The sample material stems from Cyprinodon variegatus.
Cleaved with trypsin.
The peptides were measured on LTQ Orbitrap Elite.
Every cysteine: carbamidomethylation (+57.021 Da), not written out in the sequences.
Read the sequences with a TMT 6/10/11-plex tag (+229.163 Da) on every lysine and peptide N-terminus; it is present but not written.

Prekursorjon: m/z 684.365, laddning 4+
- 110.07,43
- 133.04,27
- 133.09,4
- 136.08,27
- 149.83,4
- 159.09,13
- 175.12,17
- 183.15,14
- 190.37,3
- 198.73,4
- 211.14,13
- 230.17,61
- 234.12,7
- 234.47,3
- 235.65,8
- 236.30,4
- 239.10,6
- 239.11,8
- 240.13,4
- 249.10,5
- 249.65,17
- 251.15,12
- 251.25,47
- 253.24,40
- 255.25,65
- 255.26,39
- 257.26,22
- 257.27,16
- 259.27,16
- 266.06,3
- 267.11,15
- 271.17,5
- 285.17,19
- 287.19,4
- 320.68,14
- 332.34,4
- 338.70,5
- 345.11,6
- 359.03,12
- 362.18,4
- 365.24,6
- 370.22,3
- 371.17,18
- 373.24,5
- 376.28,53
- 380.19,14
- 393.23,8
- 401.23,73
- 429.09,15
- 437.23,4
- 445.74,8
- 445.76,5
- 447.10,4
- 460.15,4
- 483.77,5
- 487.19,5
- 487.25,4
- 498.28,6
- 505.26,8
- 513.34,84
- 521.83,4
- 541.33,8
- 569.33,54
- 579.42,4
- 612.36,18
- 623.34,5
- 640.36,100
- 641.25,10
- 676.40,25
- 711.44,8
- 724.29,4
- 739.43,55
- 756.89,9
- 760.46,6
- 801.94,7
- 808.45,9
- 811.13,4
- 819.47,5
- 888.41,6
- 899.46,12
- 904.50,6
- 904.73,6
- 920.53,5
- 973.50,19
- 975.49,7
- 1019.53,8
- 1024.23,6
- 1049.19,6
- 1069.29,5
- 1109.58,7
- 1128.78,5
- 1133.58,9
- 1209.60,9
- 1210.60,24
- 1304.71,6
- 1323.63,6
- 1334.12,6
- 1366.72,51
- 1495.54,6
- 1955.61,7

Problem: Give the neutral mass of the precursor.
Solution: M = (m/z − 1.00728) × 4 = 2733.431 Da.

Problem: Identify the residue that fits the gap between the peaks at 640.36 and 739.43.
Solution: Between the peaks lies a gap of 99.07, matching valine (V), for which the residue mass is 99.07.

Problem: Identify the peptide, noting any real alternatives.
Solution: GNPAAVCPLLHELNDDLYHK
Probability correct: 99%

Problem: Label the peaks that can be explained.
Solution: 110.07 is H immonium | 133.04 is C(cam) immonium | 136.08 is Y immonium | 230.17 is cleaved tag | 240.13 is int. PAA | 287.19 is b1+ | 338.70 is y3++ | 345.11 is int. NDD | 362.18 is int. LHE-H2O | 371.17 is int. CPL | 373.24 is a2+ | 376.28 is y1+ | 380.19 is int. LHE | 401.23 is b2+ | 498.28 is b3+ | 513.34 is y2+ | 541.33 is a4+ | 569.33 is b4+ | 612.36 is a5+ | 623.34 is b5-NH3+ | 640.36 is b5+ | 676.40 is y3+ | 711.44 is a6+ | 739.43 is b6+ | 756.89 is y10++ | 899.46 is b7+ | 904.50 is y5+ | 973.50 is b16++ | 1019.53 is y6+ | 1133.58 is y7+

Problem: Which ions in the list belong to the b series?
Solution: b1, b2, b3, b4, b5, b6, b7 and b16.

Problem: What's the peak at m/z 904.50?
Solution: The ion y5+ accounts for m/z 904.50: the last 5 residues (DLYHK), charge 1+.